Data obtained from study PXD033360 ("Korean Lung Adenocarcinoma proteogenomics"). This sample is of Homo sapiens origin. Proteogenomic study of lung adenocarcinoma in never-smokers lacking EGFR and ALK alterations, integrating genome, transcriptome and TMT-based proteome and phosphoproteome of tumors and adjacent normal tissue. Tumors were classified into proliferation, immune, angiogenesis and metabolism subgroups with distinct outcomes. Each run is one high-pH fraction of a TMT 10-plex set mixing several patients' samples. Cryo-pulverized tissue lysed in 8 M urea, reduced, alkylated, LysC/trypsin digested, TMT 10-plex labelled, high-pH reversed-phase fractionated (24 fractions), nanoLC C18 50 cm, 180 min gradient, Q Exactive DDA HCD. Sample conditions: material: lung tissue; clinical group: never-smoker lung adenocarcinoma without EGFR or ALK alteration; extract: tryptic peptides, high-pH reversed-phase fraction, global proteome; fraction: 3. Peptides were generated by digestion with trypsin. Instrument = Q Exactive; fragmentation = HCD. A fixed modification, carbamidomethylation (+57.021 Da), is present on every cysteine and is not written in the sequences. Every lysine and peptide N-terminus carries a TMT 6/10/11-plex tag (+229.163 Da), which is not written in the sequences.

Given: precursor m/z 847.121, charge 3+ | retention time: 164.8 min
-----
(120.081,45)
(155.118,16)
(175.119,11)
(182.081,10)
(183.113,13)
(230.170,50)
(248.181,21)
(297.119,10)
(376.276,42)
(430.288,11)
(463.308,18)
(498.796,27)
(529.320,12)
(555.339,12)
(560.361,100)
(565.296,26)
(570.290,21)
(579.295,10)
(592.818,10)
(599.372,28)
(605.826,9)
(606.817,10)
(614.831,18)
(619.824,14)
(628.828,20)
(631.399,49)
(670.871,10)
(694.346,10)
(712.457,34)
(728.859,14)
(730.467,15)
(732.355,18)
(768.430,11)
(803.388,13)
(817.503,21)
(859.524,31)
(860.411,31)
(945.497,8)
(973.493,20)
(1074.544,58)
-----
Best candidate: DSWNAGIM(ox)TVMSALSVAPSK [0.50] / DSWNAGIMTVM(ox)SALSVAPSK [0.40]
Taxon: Homo sapiens
Labelled peaks for the leading candidate:
376.28	y1
463.31	y2
560.36	y3
631.40	y4
730.47	y5
817.50	y6
732.36	b4
803.39	b5
860.41	b6
973.49	b7
712.46	y5-H2O
945.50	a7
230.17	whole tag